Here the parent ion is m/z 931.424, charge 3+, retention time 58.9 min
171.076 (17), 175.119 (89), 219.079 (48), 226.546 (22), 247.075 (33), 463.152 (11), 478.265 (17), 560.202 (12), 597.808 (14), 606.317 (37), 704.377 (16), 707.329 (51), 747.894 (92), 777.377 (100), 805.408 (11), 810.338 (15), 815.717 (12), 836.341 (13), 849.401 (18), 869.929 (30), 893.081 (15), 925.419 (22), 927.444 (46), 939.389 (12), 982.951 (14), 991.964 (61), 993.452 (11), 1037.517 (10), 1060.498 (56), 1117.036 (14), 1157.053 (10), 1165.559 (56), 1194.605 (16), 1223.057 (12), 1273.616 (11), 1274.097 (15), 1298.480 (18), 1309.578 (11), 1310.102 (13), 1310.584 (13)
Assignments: {"747.894": "y13^2", "175.119": "y1", "991.964": "y17^2", "1060.498": "y18^2", "1165.559": "y20^2", "219.079": "a2", "927.444": "y16^2", "606.317": "y10^2", "247.075": "b2", "869.929": "y15^2", "925.419": "prec-H2O^3", "1298.480": "b11", "849.401": "y22^3", "1194.605": "y10-NH3", "704.377": "y12^2", "893.081": "y23^3", "810.338": "b7", "1117.036": "y19^2", "982.951": "y17-H2O^2", "597.808": "y10-NH3^2", "560.202": "b5", "815.717": "y21^3", "939.389": "b8", "805.408": "y14^2", "463.152": "b4", "1309.578": "b23^2", "1157.053": "y20-NH3^2"}
Putative peptide: DMTDPLHEDEDSPVPGLTHRYPDR
Reliability: 99%
Alternatives: n/a
PTMs: none; Share of listed intensity explained: 72%; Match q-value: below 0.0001; Taxon: Fervidobacterium pennivorans; Observed mass: 2791.250 Da; Order not fixed by the main ion series: P13-V14, P15-D23

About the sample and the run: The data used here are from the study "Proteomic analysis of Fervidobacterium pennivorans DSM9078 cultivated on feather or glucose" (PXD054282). This sample is of Fervidobacterium pennivorans DSM 9078 origin. Protein digestion was performed with trypsin. Spectra from Orbitrap Exploris 480.